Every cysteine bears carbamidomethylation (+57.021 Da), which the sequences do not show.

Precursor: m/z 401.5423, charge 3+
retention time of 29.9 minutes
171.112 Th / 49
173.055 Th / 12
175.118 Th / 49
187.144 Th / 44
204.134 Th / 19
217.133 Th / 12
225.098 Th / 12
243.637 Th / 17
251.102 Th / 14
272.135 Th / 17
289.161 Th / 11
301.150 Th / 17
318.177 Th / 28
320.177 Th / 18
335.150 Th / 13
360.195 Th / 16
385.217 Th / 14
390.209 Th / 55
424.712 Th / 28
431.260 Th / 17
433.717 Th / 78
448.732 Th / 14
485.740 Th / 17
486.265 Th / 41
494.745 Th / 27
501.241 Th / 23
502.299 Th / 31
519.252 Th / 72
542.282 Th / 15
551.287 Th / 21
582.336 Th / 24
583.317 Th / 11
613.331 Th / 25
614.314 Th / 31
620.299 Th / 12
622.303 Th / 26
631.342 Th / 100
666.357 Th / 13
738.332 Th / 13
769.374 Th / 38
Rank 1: TLRDPTETNR
Chance of being right: 0.99
PTMs: none; Chemical formula: C48H83N17O19; Backbone bonds with an ion: 8 of 9
Peak assignments: 175.118 y1 | 187.144 a2 | 243.637 b4++ | 272.135 y2-NH3 | 289.161 y2 | 385.217 internal-LRD | 390.209 y3 | 448.732 b8-H2O++ | 485.740 y8-H2O++ | 486.265 b4 | 494.745 y8++ | 501.241 y4-H2O | 519.252 y4 | 542.282 y9-H2O++ | 551.287 y9++ | 583.317 b5 | 620.299 y5 | 666.357 b6-H2O

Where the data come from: Species of origin: Arabidopsis thaliana. Protein digestion was performed with trypsin.